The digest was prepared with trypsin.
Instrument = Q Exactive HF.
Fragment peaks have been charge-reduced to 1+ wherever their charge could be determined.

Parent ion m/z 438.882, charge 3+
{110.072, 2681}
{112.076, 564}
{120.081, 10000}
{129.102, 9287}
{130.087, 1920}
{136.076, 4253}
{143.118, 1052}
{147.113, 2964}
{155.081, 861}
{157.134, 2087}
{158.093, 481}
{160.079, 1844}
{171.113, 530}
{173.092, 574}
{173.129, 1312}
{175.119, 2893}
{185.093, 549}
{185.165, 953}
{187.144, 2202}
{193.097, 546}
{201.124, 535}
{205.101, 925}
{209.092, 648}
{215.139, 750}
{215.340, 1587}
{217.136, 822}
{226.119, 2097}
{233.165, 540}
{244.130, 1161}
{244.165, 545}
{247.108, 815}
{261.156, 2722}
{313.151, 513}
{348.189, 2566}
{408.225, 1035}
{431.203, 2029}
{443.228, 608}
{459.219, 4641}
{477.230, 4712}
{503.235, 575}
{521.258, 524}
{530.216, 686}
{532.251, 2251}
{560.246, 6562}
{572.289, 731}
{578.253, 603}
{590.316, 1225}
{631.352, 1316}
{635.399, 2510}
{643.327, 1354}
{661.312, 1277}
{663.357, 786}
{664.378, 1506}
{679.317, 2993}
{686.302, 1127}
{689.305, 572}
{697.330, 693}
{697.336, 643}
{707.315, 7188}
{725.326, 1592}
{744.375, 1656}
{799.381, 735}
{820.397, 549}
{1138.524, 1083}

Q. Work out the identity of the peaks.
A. 120.081 (imm F) | 129.102 (y1-18) | 130.087 (y1-17) | 136.076 (imm Y) | 147.113 (y1) | 244.130 (y2-17) | 261.156 (y2) | 348.189 (y3) | 431.203 (b3-18) | 459.219 (y4-18) | 477.230 (y4) | 560.246 (b4-18) | 578.253 (b4) | 590.316 (y5) | 697.330 (a5) | 707.315 (b5-18) | 725.326 (b5) | 820.397 (b6-18)

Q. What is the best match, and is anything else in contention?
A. EYREFIESNK 0.99

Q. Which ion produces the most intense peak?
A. m/z 120.081 = imm F; the immonium ion of phenylalanine.

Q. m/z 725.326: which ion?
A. m/z 725.326 is assigned as b5, that is, the first 5 residues (EYREF), charge 1+.